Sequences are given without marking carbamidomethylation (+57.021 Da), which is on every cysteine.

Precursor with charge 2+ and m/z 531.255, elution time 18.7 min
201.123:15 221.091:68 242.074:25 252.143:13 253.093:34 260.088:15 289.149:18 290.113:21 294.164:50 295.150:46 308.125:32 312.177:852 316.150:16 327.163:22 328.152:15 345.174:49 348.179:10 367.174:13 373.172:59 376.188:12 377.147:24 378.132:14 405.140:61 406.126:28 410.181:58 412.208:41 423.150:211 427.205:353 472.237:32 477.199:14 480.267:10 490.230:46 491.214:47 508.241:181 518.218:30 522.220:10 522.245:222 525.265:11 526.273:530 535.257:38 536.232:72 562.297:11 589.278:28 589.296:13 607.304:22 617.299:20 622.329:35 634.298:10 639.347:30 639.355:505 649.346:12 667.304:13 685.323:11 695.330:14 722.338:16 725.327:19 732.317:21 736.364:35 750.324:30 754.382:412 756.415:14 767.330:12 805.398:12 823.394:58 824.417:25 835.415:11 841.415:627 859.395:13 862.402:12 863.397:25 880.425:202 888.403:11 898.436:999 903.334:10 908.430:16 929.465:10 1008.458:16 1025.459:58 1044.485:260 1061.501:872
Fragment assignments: 898.436 [y8] | 1061.501 [precursor] | 312.177 [y2] | 841.415 [y7] | 526.273 [y4] | 639.355 [y5] | 754.382 [y6] | 427.205 [y3] | 522.245 [precursor-H2O++] | 423.150 [b4] | 880.425 [y8-H2O] | 508.241 [a5] | 536.232 [b5] | 221.091 [b2] | 405.140 [b4-H2O] | 373.172 [internal GSDL] | 410.181 [y3-NH3] | 294.164 [y2-H2O] | 295.150 [y2-NH3] | 412.208 [y7-H2O++] | 736.364 [y6-H2O] | 622.329 [y5-NH3] | 253.093 [internal DH] | 308.125 [b3] | 750.324 [b7] | 518.218 [b5-H2O] | 242.074 [internal GSD-H2O] | 732.317 [b7-H2O] | 290.113 [b3-H2O] | 316.150 [internal SDL] | 722.338 [a7] | 260.088 [internal GSD]
Peptide call: YGSDLVDHR
Est. probability: 99%
Molecular formula: C45H68N14O16
Calculated mass: 1060.4938 Da
Intensity explained: 85%
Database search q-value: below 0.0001
Protein match: Transketolase (CCNA_03735, A0A0H3CFS6)
Order not shown by the fragments: H8-R9

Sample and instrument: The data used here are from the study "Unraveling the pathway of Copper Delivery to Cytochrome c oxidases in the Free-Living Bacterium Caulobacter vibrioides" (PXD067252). Organism of origin: Caulobacter vibrioides NA1000. The sample: strain: NA1000; material: whole cells. The sample was digested using trypsin. The spectra were recorded on timsTOF Pro.